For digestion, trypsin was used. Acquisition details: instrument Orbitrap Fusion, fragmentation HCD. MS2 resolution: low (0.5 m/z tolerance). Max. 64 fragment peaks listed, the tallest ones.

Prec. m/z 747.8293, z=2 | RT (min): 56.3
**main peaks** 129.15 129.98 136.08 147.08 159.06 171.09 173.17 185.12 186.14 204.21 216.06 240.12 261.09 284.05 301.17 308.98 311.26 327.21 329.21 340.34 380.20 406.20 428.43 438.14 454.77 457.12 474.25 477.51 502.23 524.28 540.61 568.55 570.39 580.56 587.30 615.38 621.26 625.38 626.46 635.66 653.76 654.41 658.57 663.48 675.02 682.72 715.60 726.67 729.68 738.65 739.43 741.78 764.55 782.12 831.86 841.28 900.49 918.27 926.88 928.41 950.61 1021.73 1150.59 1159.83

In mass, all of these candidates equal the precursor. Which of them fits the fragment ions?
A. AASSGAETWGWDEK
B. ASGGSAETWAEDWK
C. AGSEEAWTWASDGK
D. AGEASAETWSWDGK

AGSEEAWTWASDGK, option C. Matched b and y ions stand at 3 for A, 5 for B, 13 for C and 5 for D.

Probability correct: 99%
What each peak is: 147.08: y1 | 204.21: y2 | 406.20: y4 | 477.51: y5 | 663.48: y6 | 764.55: y7 | 950.61: y8 | 1021.73: y9 | 1150.59: y10 | 129.15: b2 | 216.06: b3 | 474.25: b5 | 186.14: y2-H2O | 327.21: b4-H2O | 738.65: p-H2O++ | 159.06: immonium W